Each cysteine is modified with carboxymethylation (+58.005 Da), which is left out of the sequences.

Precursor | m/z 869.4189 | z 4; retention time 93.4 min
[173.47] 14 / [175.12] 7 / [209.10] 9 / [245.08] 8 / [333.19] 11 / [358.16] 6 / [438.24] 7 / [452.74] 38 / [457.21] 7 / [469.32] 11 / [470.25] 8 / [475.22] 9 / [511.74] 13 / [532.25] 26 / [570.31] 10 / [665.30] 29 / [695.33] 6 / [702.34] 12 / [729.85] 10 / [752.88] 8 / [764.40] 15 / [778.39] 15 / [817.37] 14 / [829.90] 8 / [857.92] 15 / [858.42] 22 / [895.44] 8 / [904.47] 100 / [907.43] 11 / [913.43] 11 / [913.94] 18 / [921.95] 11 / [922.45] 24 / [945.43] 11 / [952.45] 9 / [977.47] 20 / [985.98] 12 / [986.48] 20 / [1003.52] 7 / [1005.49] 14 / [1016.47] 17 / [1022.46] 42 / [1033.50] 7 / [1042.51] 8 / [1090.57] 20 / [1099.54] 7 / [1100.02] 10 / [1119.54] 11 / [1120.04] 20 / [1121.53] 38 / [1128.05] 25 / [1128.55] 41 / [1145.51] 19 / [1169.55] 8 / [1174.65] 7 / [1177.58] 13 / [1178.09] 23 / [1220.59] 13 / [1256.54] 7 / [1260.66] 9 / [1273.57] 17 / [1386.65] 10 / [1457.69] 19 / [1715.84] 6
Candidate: AHAAEGQLEDVVGNLQQGTVALQEAQDTMHGTR
Certainty: firm
Modifications: none
Formula: C143H232N46O53S
Monoisotopic mass: 3473.6594 Da
Mass error: -3.7 ppm
Intensity explained: 62%
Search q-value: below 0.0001
Measured neutral mass: 3473.646 Da
Fragment annotation:
[173.47] 14 (?) / [175.12] 7 (y1) / [209.10] 9 (b2) / [245.08] 8 (internal ED) / [333.19] 11 (y3) / [358.16] 6 (internal LED) / [438.24] 7 (?) / [452.74] 38 (?) / [457.21] 7 (?) / [469.32] 11 (?) / [470.25] 8 (y4) / [475.22] 9 (?) / [511.74] 13 (b10++) / [532.25] 26 (?) / [570.31] 10 (?) / [665.30] 29 (b7) / [695.33] 6 (?) / [702.34] 12 (y6) / [729.85] 10 (?) / [752.88] 8 (b15++) / [764.40] 15 (?) / [778.39] 15 (b8) / [817.37] 14 (y7) / [829.90] 8 (?) / [857.92] 15 (y16++) / [858.42] 22 (y16++ M+1) / [895.44] 8 (?) / [904.47] 100 (?) / [907.43] 11 (b9) / [913.43] 11 (y17-NH3++) / [913.94] 18 (y17-NH3++ M+1) / [921.95] 11 (y17++) / [922.45] 24 (?) / [945.43] 11 (y8) / [952.45] 9 (?) / [977.47] 20 (y18-NH3++) / [985.98] 12 (y18++) / [986.48] 20 (y18++ M+1) / [1003.52] 7 (?) / [1005.49] 14 (?) / [1016.47] 17 (y9) / [1022.46] 42 (b10) / [1033.50] 7 (y19-H2O++) / [1042.51] 8 (y19++) / [1090.57] 20 (?) / [1099.54] 7 (y20++) / [1100.02] 10 (?) / [1119.54] 11 (y21-NH3++) / [1120.04] 20 (y21-NH3++ M+1) / [1121.53] 38 (b11) / [1128.05] 25 (y21++) / [1128.55] 41 (y21++ M+1) / [1145.51] 19 (y10) / [1169.55] 8 (?) / [1174.65] 7 (?) / [1177.58] 13 (y22++) / [1178.09] 23 (y22++ M+1) / [1220.59] 13 (b12) / [1256.54] 7 (y11-NH3) / [1260.66] 9 (?) / [1273.57] 17 (y11) / [1386.65] 10 (y12) / [1457.69] 19 (y13) / [1715.84] 6 (?)

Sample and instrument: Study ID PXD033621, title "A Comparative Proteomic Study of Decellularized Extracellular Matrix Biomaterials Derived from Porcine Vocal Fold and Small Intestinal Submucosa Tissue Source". This one is from Sus scrofa. Sample details: material: vocal fold; treatment: decellularized. Enzyme: trypsin. What were the spectra measured on? Orbitrap Fusion.